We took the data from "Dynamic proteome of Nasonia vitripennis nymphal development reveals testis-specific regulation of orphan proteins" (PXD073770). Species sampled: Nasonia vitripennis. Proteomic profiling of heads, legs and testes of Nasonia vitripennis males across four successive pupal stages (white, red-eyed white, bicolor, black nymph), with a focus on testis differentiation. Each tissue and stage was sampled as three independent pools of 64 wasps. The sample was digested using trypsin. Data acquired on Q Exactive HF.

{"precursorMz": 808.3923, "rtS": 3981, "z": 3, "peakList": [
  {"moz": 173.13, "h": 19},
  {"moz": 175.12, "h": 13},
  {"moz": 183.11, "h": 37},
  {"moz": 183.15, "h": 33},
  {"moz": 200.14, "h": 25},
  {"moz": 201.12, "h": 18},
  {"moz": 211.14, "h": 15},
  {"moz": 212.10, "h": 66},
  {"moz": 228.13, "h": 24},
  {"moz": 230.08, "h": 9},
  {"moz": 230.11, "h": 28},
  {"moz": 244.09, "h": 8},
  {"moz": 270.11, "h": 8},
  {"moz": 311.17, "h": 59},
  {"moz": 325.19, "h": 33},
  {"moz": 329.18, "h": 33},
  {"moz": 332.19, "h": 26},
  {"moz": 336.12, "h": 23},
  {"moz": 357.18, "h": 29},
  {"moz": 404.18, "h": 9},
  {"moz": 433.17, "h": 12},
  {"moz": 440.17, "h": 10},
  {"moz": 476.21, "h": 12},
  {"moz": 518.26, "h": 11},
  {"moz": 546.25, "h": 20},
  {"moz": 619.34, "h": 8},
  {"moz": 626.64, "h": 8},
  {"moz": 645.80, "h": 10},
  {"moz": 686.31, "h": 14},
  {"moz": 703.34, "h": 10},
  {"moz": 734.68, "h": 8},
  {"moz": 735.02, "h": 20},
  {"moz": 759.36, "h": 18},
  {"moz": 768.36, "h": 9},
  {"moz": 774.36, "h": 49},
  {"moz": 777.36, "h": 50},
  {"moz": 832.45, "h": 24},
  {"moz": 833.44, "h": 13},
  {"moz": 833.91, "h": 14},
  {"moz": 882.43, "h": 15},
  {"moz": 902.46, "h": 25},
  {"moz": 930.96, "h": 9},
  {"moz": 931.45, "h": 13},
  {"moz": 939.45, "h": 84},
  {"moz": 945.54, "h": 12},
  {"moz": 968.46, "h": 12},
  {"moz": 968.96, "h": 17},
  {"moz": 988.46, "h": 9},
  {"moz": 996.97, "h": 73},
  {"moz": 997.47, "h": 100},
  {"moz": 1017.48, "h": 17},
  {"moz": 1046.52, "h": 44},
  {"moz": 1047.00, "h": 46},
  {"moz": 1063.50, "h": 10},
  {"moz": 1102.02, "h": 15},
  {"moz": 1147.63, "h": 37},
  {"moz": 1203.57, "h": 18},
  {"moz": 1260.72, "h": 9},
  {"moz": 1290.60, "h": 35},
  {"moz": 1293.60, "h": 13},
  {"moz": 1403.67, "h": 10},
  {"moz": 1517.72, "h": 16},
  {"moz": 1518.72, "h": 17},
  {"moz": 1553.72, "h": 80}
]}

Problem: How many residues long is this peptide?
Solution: It has 20 residues.

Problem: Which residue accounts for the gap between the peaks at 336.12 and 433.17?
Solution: A difference of 97.05 is observed; it matches proline (P), residue mass 97.05.

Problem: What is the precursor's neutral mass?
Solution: Taking the proton mass 1.00728 off the m/z and then multiplying by 3 gives 2422.155 Da.

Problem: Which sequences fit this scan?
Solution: YGDPIPNIPYTETENETWKR (0.99)

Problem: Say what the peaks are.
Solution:
y1: 175.12
GDP internal: 270.11
IPN internal: 325.19
b3: 336.12
b4: 433.17
b5: 546.25
y12-H2O++: 768.36
y12++: 777.36
y6: 833.44
y13++: 833.91
y14-NH3++: 882.43
y15-NH3++: 930.96
y15++: 939.45
y8: 1063.50
y18++: 1102.02
y10: 1293.60
y12: 1553.72
Further peaks fit a co-eluting peptide: VTQVGGDFVNLSWDKPETDGGAK (3+), giving b2 201.12, b3 329.18, y4 332.19, y8 774.36, y9 902.46, y10 1017.48, y11 1203.57, y12 1290.60, y13 1403.67, y14 1517.72, b14 1518.72